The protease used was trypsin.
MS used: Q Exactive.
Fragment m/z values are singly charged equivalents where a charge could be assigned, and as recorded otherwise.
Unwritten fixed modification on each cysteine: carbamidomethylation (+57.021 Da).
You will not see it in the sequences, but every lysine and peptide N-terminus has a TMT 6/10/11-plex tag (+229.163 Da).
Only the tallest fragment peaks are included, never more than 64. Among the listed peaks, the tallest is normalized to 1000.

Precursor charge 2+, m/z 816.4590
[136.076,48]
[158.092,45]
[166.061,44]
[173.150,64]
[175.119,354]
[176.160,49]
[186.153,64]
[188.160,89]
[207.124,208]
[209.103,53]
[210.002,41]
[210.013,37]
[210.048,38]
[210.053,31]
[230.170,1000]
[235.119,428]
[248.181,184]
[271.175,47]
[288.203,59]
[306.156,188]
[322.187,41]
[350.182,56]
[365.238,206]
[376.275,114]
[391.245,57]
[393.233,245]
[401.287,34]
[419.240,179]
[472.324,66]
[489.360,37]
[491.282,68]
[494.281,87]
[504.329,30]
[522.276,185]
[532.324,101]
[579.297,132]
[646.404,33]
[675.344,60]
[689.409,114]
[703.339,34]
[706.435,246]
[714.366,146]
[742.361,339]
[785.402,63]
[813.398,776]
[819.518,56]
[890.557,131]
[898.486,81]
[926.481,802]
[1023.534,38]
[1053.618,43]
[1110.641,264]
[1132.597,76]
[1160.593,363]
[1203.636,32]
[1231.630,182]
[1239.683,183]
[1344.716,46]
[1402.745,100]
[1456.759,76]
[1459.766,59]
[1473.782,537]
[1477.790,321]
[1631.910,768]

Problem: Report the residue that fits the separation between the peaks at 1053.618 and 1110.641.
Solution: Gap of 57.023 observed, consistent with residue mass 57.021 for glycine (G).

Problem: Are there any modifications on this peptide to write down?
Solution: No, none to report.

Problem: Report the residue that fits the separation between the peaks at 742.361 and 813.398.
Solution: They sit 71.037 apart, and that matches alanine (A) (residue mass 71.037).

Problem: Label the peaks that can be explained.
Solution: {"175.119": "y(1)+", "288.203": "y(2)+", "401.287": "y(3)+", "472.324": "y(4)+", "706.435": "y(6)+", "819.518": "y(7)+", "890.557": "y(8)+", "1053.618": "y(9)+", "1110.641": "y(10)+", "1239.683": "y(11)+", "393.233": "b(1)+", "522.276": "b(2)+", "579.297": "b(3)+", "742.361": "b(4)+", "813.398": "b(5)+", "926.481": "b(6)+", "1023.534": "b(7)+", "1160.593": "b(8)+", "1231.630": "b(9)+", "1344.716": "b(10)+", "158.092": "y(1)-NH3+", "271.175": "y(2)-NH3+", "689.409": "y(6)-NH3+", "365.238": "a(1)+", "494.281": "a(2)+", "714.366": "a(4)+", "785.402": "a(5)+", "898.486": "a(6)+", "1132.597": "a(8)+", "1203.636": "a(9)+", "1631.910": "prec+", "207.124": "int(PH-CO)", "209.103": "int(HA)", "235.119": "int(PH)", "306.156": "int(PHA)", "322.187": "int(HAI)", "419.240": "int(ALPH)", "532.324": "int(PHAIL)", "136.076": "imm. Y", "230.170": "cleaved tag"}

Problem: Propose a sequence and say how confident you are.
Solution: YEGYALPHAILR - 99%

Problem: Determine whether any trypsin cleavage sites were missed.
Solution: Count: 0.

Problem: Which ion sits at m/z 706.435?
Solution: At m/z 706.435 the ion is y(6)+, which denotes the last 6 residues (PHAILR), charge 1+.

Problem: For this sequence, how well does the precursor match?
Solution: Computed m/z 816.4590, giving 0.0 ppm error.